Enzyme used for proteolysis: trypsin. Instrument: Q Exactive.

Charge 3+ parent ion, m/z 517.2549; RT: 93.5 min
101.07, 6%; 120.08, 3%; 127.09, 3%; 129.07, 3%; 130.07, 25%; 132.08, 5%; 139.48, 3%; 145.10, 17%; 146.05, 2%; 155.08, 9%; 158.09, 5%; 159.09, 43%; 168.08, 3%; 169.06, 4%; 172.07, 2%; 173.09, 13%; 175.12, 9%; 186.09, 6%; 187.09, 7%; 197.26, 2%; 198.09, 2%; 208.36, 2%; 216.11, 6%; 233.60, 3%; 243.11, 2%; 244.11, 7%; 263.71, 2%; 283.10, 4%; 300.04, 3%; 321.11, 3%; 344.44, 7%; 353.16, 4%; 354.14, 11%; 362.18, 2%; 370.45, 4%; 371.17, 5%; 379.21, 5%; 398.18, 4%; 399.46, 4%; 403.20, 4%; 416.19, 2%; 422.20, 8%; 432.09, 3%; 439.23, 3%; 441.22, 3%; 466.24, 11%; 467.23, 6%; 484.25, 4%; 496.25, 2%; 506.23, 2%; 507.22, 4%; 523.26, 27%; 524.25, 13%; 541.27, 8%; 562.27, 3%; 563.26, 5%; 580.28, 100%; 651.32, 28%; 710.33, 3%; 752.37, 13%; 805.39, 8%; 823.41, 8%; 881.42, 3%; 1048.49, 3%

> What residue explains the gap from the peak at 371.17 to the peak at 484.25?
A residue mass of 113.08, that of leucine or isoleucine (L/I), matches the observed gap of 113.08.

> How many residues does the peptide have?
Peptide length = 16 residues.

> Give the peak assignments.
175.12 y1, 379.21 y3, 466.24 y4, 523.26 y5, 580.28 y6, 651.32 y7, 752.37 y8, 823.41 y9, 186.09 b2, 371.17 b4, 484.25 b5, 541.27 b6, 362.18 y3-17, 506.23 y5-17, 562.27 y6-18, 563.26 y6-17, 805.39 y9-18, 403.20 y9-18^2, 1048.49 y11-18, 168.08 b2-18, 169.06 b2-17, 283.10 b3-17, 353.16 b4-18, 354.14 b4-17, 467.23 b5-17, 524.25 b6-17, 710.33 b7-17, 881.42 b9-18, 101.07 a1, 158.09 a2, 129.07 int AG, 145.10 int AT-28, 155.08 int AT-18, 172.07 int GN, 173.09 int AT, 216.11 int GW-28, 243.11 int GNA, 244.11 int GW, 416.19 int GWAT, 120.08 imm F, 159.09 imm W

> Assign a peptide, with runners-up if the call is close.
1. QGNALGWATAGGSGFR | 0.99